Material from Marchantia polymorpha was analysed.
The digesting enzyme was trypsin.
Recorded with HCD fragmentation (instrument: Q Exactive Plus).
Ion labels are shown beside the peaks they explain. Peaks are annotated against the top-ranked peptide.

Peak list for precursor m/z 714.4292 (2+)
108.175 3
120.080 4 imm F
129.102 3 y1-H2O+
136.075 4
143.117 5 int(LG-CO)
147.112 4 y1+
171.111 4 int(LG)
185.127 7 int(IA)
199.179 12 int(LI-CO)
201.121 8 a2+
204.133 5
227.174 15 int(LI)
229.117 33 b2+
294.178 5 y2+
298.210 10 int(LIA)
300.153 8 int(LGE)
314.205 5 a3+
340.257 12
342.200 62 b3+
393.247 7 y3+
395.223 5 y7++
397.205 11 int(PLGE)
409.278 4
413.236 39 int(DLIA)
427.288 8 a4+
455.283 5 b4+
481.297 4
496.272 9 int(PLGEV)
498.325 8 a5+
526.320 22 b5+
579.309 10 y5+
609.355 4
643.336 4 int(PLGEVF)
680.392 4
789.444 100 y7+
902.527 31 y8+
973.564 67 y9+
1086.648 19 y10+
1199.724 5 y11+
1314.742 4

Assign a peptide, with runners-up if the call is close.
- IDLIALPLGEVFK: very strong

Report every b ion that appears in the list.
b2, b3, b4 and b5.

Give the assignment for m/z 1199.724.
The peak at m/z 1199.724 belongs to y11+, i.e. the last 11 residues (LIALPLGEVFK), charge 1+.

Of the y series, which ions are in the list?
y1, y2, y3, y5, y7, y8, y9, y10 and y11.